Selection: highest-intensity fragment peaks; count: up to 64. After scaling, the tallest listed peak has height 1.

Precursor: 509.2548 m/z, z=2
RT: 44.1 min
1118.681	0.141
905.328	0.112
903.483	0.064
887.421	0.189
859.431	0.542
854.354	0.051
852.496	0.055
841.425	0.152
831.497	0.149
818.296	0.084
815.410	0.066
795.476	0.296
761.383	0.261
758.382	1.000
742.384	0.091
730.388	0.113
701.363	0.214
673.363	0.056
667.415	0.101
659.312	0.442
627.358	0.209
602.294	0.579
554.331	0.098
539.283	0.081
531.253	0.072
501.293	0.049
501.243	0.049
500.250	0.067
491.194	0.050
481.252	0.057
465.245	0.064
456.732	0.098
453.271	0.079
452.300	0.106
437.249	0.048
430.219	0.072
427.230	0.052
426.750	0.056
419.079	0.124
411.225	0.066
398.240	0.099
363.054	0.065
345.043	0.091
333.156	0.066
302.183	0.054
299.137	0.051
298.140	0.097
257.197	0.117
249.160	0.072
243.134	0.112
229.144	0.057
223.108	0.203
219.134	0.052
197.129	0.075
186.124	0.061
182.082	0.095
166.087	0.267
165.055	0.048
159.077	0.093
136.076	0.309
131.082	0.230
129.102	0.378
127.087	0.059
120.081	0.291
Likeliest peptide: SATGVTRYY [high]
Mods: none
Elemental formula: C45H68N12O15
Calculated monoisotopic mass: 1016.4927 Da
Precursor mass error: +2.3 ppm
Explained intensity: 39%
Backbone bonds with an ion: 7 of 8
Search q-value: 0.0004
Observed mass: 1016.495 Da
Order taken from the database: S1-A2
Peak annotations: 131.082 a2, 136.076 Imm-Y, 159.077 b2, 182.082 y1, 299.137 b4-H2O, 430.219 y7²⁺, 456.732 y8-H2O²⁺, 500.250 prec-H2O²⁺, 501.243 y3, 602.294 y4, 673.363 b7, 701.363 y5, 758.382 y6, 841.425 y7-H2O, 859.431 y7
Probably mixed in: KKPAELQGF, 2+, precursor 509.29. Ions: 166.087 y1, 223.108 y2, 257.197 b2, 554.331 b5, 667.415 b6, 761.383 y7, 795.476 b7, 852.496 b8

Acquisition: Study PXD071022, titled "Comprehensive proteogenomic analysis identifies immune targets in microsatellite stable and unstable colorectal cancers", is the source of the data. Origin (species): Homo sapiens. Recorded for this sample: material: primary tumor tissue (colon); clinical group: colorectal adenocarcinoma; extract: HLA class I peptides (W6/32 immunoprecipitation). Take into account that no protease digestion was applied to these peptides. Measured on Orbitrap Ascend.